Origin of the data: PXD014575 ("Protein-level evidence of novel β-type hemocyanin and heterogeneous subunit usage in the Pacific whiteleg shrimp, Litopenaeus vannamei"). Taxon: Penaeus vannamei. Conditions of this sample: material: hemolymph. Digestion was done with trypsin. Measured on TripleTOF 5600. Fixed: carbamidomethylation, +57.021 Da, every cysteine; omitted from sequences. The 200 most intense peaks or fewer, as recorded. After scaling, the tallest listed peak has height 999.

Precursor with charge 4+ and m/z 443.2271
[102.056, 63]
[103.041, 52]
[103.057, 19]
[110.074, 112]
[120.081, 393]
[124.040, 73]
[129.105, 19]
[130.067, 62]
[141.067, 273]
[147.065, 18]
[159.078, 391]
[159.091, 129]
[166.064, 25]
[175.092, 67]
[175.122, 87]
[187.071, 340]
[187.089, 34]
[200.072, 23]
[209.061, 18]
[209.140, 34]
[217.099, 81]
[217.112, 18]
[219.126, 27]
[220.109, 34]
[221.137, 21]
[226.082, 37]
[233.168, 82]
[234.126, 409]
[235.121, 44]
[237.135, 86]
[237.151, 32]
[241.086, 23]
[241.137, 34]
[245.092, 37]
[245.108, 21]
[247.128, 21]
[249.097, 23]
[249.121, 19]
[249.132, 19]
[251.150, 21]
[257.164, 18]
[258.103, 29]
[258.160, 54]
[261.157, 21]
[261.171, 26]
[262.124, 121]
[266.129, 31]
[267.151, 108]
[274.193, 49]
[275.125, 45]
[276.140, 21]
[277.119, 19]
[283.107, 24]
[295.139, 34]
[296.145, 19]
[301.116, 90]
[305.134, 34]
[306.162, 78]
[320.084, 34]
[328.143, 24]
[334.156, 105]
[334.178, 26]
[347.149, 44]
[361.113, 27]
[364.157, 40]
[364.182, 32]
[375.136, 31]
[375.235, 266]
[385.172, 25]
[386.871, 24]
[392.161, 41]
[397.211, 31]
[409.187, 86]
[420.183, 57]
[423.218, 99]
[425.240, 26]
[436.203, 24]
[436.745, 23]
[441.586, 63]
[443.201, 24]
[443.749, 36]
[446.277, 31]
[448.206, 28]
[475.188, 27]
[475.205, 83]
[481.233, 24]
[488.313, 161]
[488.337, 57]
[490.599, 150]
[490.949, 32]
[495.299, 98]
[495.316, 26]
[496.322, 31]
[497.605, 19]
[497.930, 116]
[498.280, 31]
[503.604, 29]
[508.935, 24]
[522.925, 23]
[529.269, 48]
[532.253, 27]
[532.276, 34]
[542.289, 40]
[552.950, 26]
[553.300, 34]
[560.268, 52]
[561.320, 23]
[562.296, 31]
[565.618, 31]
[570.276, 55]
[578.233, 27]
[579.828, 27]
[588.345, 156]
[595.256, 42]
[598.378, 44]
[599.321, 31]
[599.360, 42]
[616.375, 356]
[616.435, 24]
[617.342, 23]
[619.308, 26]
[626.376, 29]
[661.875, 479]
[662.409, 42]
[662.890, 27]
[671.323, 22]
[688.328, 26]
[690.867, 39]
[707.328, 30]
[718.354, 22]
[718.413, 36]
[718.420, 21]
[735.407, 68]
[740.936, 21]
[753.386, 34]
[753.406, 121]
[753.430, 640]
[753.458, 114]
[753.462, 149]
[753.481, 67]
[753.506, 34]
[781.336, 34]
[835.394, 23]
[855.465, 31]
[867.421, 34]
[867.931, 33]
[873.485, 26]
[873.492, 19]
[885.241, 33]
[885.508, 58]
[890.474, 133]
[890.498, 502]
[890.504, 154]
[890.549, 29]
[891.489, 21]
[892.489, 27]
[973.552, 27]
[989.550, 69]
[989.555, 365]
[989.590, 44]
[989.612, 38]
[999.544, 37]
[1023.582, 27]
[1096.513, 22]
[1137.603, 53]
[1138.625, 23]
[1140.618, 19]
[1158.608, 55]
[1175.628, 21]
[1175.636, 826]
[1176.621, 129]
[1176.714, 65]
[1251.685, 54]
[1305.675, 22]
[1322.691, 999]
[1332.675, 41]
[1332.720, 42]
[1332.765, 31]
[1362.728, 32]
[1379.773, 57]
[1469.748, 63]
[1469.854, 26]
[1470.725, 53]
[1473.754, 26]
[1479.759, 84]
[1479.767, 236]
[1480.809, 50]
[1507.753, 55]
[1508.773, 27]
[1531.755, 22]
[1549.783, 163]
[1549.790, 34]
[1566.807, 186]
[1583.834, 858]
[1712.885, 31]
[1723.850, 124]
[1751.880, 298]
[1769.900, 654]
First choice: GENFFWVHHQLTVR, probability 0.99
Modified residues: none
Chemical formula: C83H116N24O20
Intensity explained: 51%
Residues whose order the peaks leave open: none
Labelled peaks: 102.06 is E immonium; 110.07 is H immonium; 120.08 is F immonium; 159.08 is a2; 159.09 is W immonium; 175.12 is y1; 187.07 is b2; 209.14 is int(VH-CO); 237.14 is int(VH); 257.16 is y2-NH3; 274.19 is y2; 275.13 is int(HH); 283.11 is b3-H2O; 301.12 is b3; 306.16 is int(FW-CO); 334.16 is int(FW); 375.24 is y3; 409.19 is int(NFF); 423.22 is int(WVH); 436.75 is y7-H2O++; 488.31 is y4; 490.60 is y11+++; 578.23 is b5-NH3; 595.26 is b5; 598.38 is y5-H2O; 599.36 is y5-NH3; 616.38 is y5; 735.41 is y11++; 753.43 is y6; 781.34 is b6; 873.49 is y7-NH3; 890.50 is y7; 989.56 is y8; 1158.61 is y9-NH3; 1175.64 is y9; 1305.68 is y10-NH3; 1322.69 is y10; 1566.81 is y12-NH3; 1583.83 is y12; 1712.89 is y13; 1769.90 is prec